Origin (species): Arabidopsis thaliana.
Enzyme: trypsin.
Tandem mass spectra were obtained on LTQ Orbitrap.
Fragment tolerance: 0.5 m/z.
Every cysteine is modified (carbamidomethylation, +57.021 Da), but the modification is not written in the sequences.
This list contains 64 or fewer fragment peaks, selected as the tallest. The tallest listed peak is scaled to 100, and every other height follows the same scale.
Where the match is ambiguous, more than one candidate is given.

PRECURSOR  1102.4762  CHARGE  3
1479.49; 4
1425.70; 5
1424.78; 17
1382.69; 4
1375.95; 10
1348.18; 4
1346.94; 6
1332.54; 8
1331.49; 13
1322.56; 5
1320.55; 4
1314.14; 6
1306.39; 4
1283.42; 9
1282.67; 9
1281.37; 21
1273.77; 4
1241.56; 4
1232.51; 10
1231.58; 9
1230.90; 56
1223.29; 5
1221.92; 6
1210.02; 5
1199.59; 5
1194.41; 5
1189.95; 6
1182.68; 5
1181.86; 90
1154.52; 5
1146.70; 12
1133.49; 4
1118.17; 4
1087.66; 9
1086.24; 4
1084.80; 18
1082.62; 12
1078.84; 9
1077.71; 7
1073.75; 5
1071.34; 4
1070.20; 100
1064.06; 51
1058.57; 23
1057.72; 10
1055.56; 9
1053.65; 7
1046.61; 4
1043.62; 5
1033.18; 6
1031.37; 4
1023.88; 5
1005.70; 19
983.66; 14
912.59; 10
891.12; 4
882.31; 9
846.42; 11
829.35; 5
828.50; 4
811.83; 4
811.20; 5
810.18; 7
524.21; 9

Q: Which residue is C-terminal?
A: It is arginine (R).

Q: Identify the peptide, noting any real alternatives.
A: LSQEGETTPAS(+79.97)DGETCHLAEETASSLSYVR
P(correct): 95%
Not ruled out: none found

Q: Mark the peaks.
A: y4 (524.21), y9 (983.66), y11 +EE (1241.56), y16 2+ (912.59), y18 2+ +GE (1005.70), y20 2+ +S(+79.97)D (1146.70), y22 2+ +PA (1230.90), y23 2+ +T (1281.37), y24 2+ +T (1331.49), y26 2+ +GE (1424.78), b8 (846.42), b19 2+ (1033.18), y26-H3PO4 2+ (1375.95), b8-NH3 (829.35), y8 or y24-H2O 3+ (882.31), y21 2+ or y22-H3PO4 2+ (1181.86), b24-H2O 2+ or y24-H3PO4 2+ (1282.67), p-H3PO4 3+ (1070.20)

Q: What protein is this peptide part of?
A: Chromatin structure-remodeling complex protein SYD (SYD, F4IHS2), residues 2017 to 2046; it is shared, with other genes numbering 4.